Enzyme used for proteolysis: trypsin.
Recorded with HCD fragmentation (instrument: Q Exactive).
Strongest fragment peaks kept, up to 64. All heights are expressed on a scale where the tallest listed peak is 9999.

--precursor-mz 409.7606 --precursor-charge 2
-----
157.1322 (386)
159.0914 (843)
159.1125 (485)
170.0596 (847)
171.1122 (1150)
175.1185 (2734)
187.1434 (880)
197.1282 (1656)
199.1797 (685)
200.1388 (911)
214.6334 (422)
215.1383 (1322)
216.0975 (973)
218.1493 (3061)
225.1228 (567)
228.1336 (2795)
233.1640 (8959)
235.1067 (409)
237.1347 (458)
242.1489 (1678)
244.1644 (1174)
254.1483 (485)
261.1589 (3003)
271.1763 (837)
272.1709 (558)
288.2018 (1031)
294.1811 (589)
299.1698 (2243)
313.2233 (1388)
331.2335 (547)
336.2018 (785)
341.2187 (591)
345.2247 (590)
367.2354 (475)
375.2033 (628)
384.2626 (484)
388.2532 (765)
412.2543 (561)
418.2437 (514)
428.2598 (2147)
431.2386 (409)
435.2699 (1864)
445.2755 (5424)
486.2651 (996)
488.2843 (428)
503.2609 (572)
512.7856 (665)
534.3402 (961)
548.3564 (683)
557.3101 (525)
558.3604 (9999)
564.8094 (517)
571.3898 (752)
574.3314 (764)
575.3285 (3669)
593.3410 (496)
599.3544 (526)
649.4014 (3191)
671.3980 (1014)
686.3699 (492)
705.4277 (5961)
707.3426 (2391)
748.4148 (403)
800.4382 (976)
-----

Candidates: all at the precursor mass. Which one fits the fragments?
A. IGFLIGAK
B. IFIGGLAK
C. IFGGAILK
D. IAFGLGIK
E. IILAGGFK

B = IFIGGLAK.

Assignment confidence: 0.99
Peak annotations: 558.36 (y6), 233.16 (a2), 705.43 (y7), 445.28 (y5), 218.15 (y2), 261.16 (b2), 228.13 (int IGG), 299.17 (int GGLA), 242.15 (int GLA), 313.22 (y3-18), 171.11 (int IG), 200.14 (y2-18), 388.25 (y4), 375.20 (int FIGG), 341.22 (int IGGL), 331.23 (y3), 488.28 (b5)
Probable co-eluting peptide: VSQLEHVFIR [z=3] - 175.12 (y1), 288.20 (y2), 435.27 (y3), 534.34 (y4), 671.40 (y5), 800.44 (y6)